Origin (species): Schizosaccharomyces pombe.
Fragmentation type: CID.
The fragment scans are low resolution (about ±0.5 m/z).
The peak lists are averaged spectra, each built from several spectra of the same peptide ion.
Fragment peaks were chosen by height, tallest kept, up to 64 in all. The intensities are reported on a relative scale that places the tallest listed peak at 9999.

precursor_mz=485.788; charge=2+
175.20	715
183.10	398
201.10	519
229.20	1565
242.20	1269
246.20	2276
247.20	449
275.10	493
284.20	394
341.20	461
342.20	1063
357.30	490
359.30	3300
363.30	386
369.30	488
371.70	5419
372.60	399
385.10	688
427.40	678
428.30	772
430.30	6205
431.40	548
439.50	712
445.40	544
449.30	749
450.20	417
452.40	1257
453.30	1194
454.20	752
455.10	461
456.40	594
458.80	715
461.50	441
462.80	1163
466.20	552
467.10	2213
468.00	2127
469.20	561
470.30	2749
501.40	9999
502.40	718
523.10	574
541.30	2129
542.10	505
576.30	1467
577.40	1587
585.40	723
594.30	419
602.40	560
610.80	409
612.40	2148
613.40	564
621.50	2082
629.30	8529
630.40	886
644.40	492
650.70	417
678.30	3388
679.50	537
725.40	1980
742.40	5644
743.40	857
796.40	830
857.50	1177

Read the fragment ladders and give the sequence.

From precursor m/z 485.788 and charge 2+, the neutral mass comes to 969.561 Da.

y series, reading in from the C-terminus, initial value water plus a proton (19.018):
y1 175.20: +156.18 = R
y2 246.20: +71.00 = A
y3 359.30: +113.10 = L/I
y4 430.30: +71.00 = A
y5 501.40: +71.10 = A
y6 629.30: +127.90 = K/Q
y7 742.40: +113.10 = L/I
y8 857.50: +115.10 = D
Step from the final y ion to the whole peptide (MH+): 113.07 = L/I

b ladder from the N-terminus, baseline proton = 1.007:
b ion 342.20: +341.19 = a gap (residues unknown)
b ion 470.30: +128.10 = K/Q
b ion 541.30: +71.00 = A
b ion 612.40: +71.10 = A
b ion 725.40: +113.00 = L/I
b ion 796.40: +71.00 = A
From the last b ion to the whole peptide (MH+, less water): 156.16 = R

The assignment is IDIQAALAR, and calculation gives its mass as 969.561 Da. Caveat: nothing in these steps tells L from I or K from Q.

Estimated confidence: high, 99%
Peak assignments: 501.40 -> y5, 629.30 -> y6, 430.30 -> y4, 742.40 -> y7, 371.70 -> y7^2, 359.30 -> y3, 470.30 -> b4, 246.20 -> y2, 612.40 -> b6, 541.30 -> b5, 725.40 -> b7, 229.20 -> b2 or y2-NH3, 857.50 -> y8, 342.20 -> b3, 630.40 -> y6 isotope, 743.40 -> y7 isotope, 796.40 -> b8, 502.40 -> y5 isotope, 175.20 -> y1, 613.40 -> b6 isotope, 431.40 -> y4 isotope, 201.10 -> a2, 594.30 -> b6-H2O